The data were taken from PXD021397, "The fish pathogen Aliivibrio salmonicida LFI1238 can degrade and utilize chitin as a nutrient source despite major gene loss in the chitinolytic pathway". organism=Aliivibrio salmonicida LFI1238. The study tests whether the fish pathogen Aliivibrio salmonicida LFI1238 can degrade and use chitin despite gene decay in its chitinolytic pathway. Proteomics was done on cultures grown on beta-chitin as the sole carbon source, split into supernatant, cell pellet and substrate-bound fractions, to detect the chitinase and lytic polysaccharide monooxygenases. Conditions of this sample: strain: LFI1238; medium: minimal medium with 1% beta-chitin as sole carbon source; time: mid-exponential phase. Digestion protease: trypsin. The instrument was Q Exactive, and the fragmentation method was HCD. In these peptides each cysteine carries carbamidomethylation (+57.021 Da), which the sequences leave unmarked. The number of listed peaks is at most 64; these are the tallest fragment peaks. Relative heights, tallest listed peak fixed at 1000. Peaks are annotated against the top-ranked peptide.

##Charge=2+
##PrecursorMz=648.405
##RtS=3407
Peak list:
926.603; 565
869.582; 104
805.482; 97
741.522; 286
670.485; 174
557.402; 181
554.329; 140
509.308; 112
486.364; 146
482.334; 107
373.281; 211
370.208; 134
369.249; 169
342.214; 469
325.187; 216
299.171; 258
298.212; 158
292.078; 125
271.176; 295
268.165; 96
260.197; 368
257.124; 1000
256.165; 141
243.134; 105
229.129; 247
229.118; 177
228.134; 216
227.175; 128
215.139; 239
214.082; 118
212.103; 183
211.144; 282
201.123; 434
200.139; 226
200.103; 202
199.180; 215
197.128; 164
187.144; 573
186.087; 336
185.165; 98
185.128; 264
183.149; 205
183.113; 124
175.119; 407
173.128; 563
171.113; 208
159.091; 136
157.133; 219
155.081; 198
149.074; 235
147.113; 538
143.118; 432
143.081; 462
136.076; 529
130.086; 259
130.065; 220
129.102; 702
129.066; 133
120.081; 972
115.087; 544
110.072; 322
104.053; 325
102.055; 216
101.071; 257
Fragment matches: 147.113 -> y1+ +K; 260.197 -> y2+ +L; 373.281 -> y3+ +L; 486.364 -> y4+ +L; 557.402 -> y5+ +A; 670.485 -> y6+ +L; 741.522 -> y7+ +A; 869.582 -> y8+ +Q; 926.603 -> y9+ +G; 143.081 -> b2+ +AA; 200.103 -> b3+ +G; 257.124 -> b4+ +G; 370.208 -> b5+ +I; 129.102 -> y1-H2O+; 130.086 -> y1-NH3+; 115.087 -> a2+; 229.129 -> a4+; 342.214 -> a5+; 186.087 -> internal AGG; 228.134 -> internal GGI; 256.165 -> internal ALA; 298.212 -> internal LAL; 299.171 -> internal IGQ; 369.249 -> internal ALAL; 101.071 -> Q immonium
Rank 1: AAGGIGQALALLLK
Match probability: 99%
Mods: none | Theoretical neutral mass: 1294.7973 Da | Intensity explained: 45% | Peptide ends: one end was not made by the enzyme | Order taken from the database: none